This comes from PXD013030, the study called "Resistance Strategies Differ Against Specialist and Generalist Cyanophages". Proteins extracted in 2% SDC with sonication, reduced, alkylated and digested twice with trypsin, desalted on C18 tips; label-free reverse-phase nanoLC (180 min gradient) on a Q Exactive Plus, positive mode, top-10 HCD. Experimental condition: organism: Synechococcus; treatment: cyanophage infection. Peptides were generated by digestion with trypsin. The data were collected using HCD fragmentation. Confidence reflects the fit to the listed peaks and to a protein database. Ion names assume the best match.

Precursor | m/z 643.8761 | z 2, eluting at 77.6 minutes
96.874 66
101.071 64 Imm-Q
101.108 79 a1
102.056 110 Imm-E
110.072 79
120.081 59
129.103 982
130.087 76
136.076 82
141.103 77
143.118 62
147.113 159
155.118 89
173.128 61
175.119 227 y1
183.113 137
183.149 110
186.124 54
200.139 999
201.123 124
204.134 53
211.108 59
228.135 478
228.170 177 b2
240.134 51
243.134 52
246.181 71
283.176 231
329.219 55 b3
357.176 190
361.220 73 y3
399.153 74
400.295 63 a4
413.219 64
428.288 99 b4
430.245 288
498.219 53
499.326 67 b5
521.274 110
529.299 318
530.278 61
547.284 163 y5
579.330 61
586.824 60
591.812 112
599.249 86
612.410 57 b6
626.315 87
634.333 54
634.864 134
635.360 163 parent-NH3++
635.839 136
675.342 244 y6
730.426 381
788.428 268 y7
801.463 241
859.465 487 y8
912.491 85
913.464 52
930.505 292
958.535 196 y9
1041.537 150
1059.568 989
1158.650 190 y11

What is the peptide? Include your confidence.
1) KVTVAIQGESVR [99%]

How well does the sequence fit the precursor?
theoretical_mz=643.8750; error=+1.7 ppm.